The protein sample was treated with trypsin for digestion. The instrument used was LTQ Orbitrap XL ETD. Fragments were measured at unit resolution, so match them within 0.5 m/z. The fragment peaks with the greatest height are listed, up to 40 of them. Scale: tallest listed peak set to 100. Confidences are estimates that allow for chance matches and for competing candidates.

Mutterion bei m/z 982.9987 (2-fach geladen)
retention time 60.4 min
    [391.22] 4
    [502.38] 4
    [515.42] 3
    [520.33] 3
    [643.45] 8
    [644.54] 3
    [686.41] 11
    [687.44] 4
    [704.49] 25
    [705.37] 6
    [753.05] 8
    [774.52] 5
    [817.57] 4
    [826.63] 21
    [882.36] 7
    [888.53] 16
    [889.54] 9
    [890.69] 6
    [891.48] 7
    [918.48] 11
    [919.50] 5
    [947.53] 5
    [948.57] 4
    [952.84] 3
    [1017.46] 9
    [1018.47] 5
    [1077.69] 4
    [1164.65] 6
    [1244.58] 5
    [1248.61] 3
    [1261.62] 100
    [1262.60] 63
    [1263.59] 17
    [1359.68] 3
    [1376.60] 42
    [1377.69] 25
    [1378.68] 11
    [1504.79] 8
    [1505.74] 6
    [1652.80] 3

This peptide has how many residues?
17 amino acid residues.

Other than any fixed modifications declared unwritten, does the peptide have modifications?
None to report.

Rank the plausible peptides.
AIEFKDPFENMGAQLVR (very high, 99%)

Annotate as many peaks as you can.
1261.62 [y11], 1262.60 [y11 13C], 1376.60 [y12], 1377.69 [y12 13C], 704.49 [b6], 826.63 [y14++], 888.53 [y8], 686.41 [b6-H2O], 1017.46 [y9], 889.54 [y8 13C], 1504.79 [y13], 643.45 [y6], 753.05 [y13++], 1164.65 [y10], 1505.74 [y13 13C], 705.37 [b6 13C], 1244.58 [y11-NH3], 774.52 [y7], 1018.47 [y9 13C], 947.53 [y16++], 817.57 [y14-H2O++], 1077.69 [b9], 948.57 [b8], 515.42 [y4], 644.54 [y6 13C], 1359.68 [y12-NH3]

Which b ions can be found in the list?
b6, b8 and b9.

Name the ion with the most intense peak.
mz=1261.62; ion=y11; description=the last 11 residues (PFENMGAQLVR), charge 1+